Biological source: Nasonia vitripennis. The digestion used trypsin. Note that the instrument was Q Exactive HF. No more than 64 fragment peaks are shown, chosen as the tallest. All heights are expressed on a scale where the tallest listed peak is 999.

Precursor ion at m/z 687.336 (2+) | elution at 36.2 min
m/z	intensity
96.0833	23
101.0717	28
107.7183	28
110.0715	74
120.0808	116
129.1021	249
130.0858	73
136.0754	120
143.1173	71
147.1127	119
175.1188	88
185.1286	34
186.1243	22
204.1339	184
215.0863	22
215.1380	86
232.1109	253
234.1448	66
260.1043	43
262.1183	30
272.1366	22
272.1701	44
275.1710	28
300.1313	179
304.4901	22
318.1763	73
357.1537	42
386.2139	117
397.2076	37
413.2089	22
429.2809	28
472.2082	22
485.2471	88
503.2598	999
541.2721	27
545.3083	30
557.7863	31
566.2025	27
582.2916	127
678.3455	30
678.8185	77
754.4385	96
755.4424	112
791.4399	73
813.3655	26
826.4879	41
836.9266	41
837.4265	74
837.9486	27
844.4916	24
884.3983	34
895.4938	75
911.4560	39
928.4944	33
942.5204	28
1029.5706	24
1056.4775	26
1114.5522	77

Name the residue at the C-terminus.
It is lysine (K).

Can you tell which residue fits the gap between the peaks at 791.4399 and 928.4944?
That is a gap of 137.0545, so it matches histidine (H) (residue mass 137.0589).

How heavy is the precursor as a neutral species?
1372.657 Da, the result of (m/z minus 1.00728) times 2.

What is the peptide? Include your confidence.
1. C(cam)VGEHFVNLNGK (confident)

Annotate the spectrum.
mz,ion
110.0715,Imm-H
120.0808,Imm-F
129.1021,y1-H2O
130.0858,y1-NH3
147.1127,y1
186.1243,y2-H2O
204.1339,y2
232.1109,a2
260.1043,b2
318.1763,y3
472.2082,b8++
545.3083,y5
557.7863,y10++
678.8185,p-NH3++
791.4399,y7
911.4560,y8-NH3
928.4944,y8
1056.4775,b9
1114.5522,y10

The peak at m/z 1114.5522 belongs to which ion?
The signal at m/z 1114.5522 is annotated y10: the last 10 residues (GEHFVNLNGK), charge 1+.